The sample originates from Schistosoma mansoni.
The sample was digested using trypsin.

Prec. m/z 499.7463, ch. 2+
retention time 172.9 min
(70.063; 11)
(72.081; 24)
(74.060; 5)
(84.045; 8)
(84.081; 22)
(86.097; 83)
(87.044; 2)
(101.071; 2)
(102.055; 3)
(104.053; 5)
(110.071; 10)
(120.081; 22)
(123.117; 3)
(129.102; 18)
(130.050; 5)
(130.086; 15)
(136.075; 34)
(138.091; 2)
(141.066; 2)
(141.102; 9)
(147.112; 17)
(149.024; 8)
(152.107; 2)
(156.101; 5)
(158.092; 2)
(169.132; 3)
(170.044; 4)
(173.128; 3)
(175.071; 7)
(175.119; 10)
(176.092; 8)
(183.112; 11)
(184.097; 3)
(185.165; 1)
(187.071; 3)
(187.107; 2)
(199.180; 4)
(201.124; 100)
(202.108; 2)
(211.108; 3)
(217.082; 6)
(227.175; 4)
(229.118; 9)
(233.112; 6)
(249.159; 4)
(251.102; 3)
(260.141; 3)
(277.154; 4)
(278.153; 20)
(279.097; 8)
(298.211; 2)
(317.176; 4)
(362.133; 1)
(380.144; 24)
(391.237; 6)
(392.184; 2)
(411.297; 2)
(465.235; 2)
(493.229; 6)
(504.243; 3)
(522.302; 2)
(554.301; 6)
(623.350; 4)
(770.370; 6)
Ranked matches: not identified
Precursor neutral mass: 997.478 Da